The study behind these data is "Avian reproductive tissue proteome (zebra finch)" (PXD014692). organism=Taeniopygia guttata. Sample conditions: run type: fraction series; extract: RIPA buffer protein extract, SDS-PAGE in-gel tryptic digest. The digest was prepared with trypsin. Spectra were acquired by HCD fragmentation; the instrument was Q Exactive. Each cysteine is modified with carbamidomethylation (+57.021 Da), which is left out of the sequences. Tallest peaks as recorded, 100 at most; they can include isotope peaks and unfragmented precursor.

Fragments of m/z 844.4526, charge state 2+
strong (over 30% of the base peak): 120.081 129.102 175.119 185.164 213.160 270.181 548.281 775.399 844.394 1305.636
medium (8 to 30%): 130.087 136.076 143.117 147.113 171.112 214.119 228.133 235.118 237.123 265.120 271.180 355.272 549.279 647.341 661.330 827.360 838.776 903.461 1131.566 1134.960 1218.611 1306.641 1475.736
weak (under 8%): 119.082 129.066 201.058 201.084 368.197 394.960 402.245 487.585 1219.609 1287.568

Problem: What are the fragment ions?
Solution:
175.119: y1
548.281: y6
647.341: y7
775.399: y8
903.461: y9
1131.566: y11
1218.611: y12
1305.636: y13
1475.736: y15
213.160: b2
270.181: b3
185.164: a2
143.117: IG-CO internal
171.112: IG internal
228.133: QV internal
1219.609: y12 M+1
1306.641: y13 M+1

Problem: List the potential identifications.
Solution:
1) VIGLSSDLQQVGSASAR (almost certain)

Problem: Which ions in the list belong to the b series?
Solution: b2 and b3.

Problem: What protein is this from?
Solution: Eukaryotic translation initiation factor 3 subunit F (EIF3F, H0Z9R9), residues 287 to 303.